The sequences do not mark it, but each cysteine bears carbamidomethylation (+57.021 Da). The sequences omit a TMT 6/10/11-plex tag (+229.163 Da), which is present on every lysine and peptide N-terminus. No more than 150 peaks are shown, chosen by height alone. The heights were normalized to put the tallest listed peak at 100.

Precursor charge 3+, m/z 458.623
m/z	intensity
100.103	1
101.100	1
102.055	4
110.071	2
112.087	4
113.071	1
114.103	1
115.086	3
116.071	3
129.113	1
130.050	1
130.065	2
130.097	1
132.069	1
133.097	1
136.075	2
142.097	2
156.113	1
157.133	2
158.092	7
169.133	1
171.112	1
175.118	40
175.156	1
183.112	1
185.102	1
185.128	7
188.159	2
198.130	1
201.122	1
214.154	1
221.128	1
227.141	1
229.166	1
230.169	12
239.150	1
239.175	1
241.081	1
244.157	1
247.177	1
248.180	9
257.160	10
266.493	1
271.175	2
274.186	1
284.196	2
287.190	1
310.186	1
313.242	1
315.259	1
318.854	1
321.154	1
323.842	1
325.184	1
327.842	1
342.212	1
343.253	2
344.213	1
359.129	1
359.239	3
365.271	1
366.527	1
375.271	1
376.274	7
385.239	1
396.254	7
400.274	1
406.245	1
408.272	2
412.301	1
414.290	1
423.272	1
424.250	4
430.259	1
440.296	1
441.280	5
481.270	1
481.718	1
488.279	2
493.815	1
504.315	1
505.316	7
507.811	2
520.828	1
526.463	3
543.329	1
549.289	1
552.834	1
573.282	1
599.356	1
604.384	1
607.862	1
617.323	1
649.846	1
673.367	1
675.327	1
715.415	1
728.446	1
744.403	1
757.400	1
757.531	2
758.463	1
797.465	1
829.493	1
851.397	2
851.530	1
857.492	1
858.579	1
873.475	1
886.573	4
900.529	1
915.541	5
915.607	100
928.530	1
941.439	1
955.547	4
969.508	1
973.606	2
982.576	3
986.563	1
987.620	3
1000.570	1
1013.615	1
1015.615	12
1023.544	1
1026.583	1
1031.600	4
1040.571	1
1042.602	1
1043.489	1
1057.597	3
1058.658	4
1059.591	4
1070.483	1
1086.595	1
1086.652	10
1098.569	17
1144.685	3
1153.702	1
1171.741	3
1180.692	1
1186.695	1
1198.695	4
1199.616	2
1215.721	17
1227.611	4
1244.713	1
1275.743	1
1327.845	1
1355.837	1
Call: LGKEEALR
Estimated confidence: firm, 99%
Alternatives: none
Modifications: only the fixed ones | Theoretical neutral mass: 1372.8444 Da | Matched intensity: 28% | Bonds covered: 7 of 7 | Observed mass: 1372.847 Da | Order not shown by the fragments: none
Marked peaks: {"102.055": "imm E", "112.087": "imm R-NH3", "129.113": "imm R", "158.092": "y1-NH3", "175.118": "y1", "230.169": "tag ion", "271.175": "y2-NH3", "315.259": "a1", "342.212": "y3-NH3", "343.253": "b1", "359.239": "y3", "400.274": "b2", "488.279": "y4", "617.323": "y5", "673.367": "int. GKEE", "757.531": "b3", "858.579": "a4", "886.573": "b4", "987.620": "a5", "1015.615": "b5", "1031.600": "y7", "1058.658": "a6", "1086.652": "b6"}

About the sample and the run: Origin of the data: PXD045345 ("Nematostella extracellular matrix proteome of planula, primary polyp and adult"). organism=Nematostella vectensis. The sample: material: decellularized mesoglea (extracellular matrix). Protease: trypsin. The measurements were made on Q Exactive.